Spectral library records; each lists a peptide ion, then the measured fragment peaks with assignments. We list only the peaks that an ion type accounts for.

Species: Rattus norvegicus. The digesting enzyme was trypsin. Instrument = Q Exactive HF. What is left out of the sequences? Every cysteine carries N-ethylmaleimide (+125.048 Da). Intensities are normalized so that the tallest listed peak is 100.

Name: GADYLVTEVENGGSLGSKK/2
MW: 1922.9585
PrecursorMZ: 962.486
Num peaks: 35
136.075 21 imm(Y)
147.112 7 y1
171.113 8 internal-LG
244.092 31 b3
249.159 8 internal-YL-CO
251.101 8 internal-DY-CO
277.153 11 internal-YL
279.096 6 internal-DY
343.160 9 internal-VEN
362.240 6 y3
379.160 32 a4
392.179 8 internal-DYL
407.155 26 b4
419.258 9 y4
492.245 22 a5
520.239 37 b5
532.344 4 y5
591.310 6 a6
619.304 10 b6
676.395 5 y7
702.868 11 y14^2+
720.359 4 b7
733.422 13 y8
759.407 5 y15^2+
847.460 22 y9
953.474 9 precursor-H2O^2+
976.500 29 y10
1075.570 35 y11
1186.601 6 y12-H2O
1204.621 25 y12
1288.633 10 y13-NH3
1305.660 100 y13
1387.690 7 y14-NH3
1404.727 52 y14
1517.807 12 y15
How sure: near certain

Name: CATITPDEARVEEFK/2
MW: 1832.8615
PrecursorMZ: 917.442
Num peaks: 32
129.102 39 y1-H2O
130.086 10 y1-NH3
147.113 19 y1
187.143 8 internal-TI-CO
215.138 12 internal-TI
272.105 8 a2
294.181 18 y2
300.101 17 b2
316.186 6 internal-TIT
383.137 31 b3-H2O
401.149 49 b3
405.210 6 y3-H2O
486.235 9 a4
496.222 18 b4-H2O
504.259 5 y8^2+
514.235 10 b4
597.266 10 b5-H2O
610.302 22 y10^2+
615.283 18 b5
660.826 15 y11^2+
717.362 5 y12^2+
878.474 10 y7
908.422 8 precursor-H2O^2+
1007.525 17 y8
1122.539 6 y9
1201.574 7 y10-H2O
1202.568 9 y10-NH3
1219.596 100 y10
1320.646 34 y11
1411.637 6 b12
1433.717 6 y12
1540.718 12 b13
How sure: near certain

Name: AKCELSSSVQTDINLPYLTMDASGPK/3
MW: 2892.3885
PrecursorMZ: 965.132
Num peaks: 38
200.138 8 b2
201.122 18 internal-LS
217.081 4 internal-TD
228.133 11 internal-VQ
229.117 10 internal-DI
233.127 12 internal-PY-CO
261.122 14 internal-PY
301.186 5 y3
343.159 4 internal-DIN
345.138 5 internal-QTD
374.205 6 internal-LPY
388.220 8 y4
459.256 11 y5
471.187 4 internal-CEL
574.283 7 y6
590.289 12 y11^2+
670.318 9 b5
705.320 11 y7
757.352 5 b6
806.369 28 y8
849.409 4 b15-NH3^2+
857.913 4 b15^2+
858.419 5 b15^2+ isotope
913.412 4 b8-H2O
919.452 25 y9
931.418 4 b8
1030.480 10 b9
1082.515 17 y10
1158.555 10 b10
1161.548 5 y11-H2O
1179.567 100 y11
1292.654 7 y12
1374.618 11 b12
1406.701 9 y13
1487.701 4 b13
1601.731 4 b14
1602.733 5 b14 isotope
1714.810 4 b15
How sure: near certain

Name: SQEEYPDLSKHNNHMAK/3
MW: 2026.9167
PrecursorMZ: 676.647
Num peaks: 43
147.112 12 y1
188.103 8 a2
198.086 9 b2-H2O
199.071 23 b2-NH3
213.087 34 internal-PD
216.097 100 b2
218.149 18 y2
231.098 8 internal-EE-CO
241.081 16 internal-EE-H2O
259.092 34 internal-EE
326.169 10 internal-PDL
328.113 13 b3-NH3
345.139 21 b3
349.189 17 y3
376.148 9 internal-YPD
413.201 11 internal-PDLS
457.157 7 b4-NH3
474.178 7 b4
486.245 10 y4
489.233 7 internal-YPDL
541.298 9 internal-PDLSK
581.303 9 y10-H2O^2+
590.302 20 y10^2+
687.335 12 y12-H2O^2+
687.840 25 y12-NH3^2+
696.345 97 y12^2+
714.332 15 y6
769.364 14 y13-NH3^2+
777.877 32 y13^2+
833.384 16 y14-H2O^2+
834.364 14 y7-NH3
842.392 11 y14^2+
842.891 14 y14^2+ isotope
851.394 40 y7
897.908 11 y15-H2O^2+
906.916 27 y15^2+
962.441 15 y16-NH3^2+
979.480 13 y8
1066.522 24 y9
1179.586 7 y10
1294.622 9 y11
1374.660 7 y12-NH3
1391.672 22 y12
How sure: near certain